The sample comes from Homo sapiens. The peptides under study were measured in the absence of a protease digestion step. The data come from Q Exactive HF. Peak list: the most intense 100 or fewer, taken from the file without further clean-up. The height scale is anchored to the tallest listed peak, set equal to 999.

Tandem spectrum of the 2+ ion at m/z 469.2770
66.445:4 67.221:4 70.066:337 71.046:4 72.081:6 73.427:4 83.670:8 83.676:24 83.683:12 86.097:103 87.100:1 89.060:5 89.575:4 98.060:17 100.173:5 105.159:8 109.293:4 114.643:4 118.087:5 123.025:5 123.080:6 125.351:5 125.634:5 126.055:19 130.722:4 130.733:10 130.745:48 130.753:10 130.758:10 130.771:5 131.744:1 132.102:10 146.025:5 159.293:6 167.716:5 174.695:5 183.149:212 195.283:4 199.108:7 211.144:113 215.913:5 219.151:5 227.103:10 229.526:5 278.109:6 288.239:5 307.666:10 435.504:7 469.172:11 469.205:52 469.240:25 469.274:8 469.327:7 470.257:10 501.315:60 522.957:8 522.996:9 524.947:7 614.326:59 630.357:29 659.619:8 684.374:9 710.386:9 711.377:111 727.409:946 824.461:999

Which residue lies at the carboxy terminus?
L/I, that is, leucine or isoleucine.

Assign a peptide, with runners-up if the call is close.
LPPEVNRI
How sure: 0.98

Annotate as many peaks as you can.
824.461 y7, 727.409 y6, 70.066 imm. P, 183.149 a2, 211.144 b2, 86.097 imm. L/I, 501.315 y4, 630.357 y5, 227.103 PE internal, 132.102 y1, 710.386 y6-NH3, 469.274 prec++, 199.108 PE-CO internal, 72.081 imm. V, 87.100 imm. L/I M+1

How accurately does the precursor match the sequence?
Error in ppm: +0.2 (calculated m/z 469.2769).